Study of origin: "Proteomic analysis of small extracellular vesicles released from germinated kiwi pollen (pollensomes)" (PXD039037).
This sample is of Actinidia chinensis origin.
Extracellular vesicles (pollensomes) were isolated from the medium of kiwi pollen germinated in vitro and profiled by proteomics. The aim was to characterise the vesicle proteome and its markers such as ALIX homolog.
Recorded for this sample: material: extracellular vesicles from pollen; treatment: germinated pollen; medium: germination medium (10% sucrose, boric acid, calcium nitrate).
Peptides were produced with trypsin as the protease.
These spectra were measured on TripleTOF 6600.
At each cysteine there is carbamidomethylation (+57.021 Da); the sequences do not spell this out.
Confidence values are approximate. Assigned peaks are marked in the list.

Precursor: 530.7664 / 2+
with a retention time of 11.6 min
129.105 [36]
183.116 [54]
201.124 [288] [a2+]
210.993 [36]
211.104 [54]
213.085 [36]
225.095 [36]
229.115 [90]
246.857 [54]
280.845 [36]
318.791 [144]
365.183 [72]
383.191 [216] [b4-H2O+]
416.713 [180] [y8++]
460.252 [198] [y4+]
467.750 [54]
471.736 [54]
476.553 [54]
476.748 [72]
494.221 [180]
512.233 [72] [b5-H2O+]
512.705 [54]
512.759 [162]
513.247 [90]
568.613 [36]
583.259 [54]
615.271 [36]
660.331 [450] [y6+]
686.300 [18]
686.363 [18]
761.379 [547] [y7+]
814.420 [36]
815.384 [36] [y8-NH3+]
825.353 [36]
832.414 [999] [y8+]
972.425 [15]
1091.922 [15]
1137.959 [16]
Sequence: EVATEANQAK (strong, 90%)
PTMs: none
Calculated mass: 1059.5197 Da
Bond coverage: 4 of 9
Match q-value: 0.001
Protein's organism: Actinidia chinensis
Measured neutral mass: 1059.518 Da
Residues whose order the peaks leave open: E1-V2, E5-A6, N7-K10